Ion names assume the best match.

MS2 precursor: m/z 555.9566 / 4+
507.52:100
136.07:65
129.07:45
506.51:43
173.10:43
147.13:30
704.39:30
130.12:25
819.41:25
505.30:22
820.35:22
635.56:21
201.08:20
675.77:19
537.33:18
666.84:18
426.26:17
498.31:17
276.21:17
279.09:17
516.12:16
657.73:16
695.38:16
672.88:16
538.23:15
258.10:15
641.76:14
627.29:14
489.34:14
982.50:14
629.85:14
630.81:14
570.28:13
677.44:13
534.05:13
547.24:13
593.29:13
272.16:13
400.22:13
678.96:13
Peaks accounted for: -
Interpretation: unknown

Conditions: Species sampled: Mus musculus. Instrument = Orbitrap Fusion Lumos. Expect fragment mass errors of up to 0.5 m/z.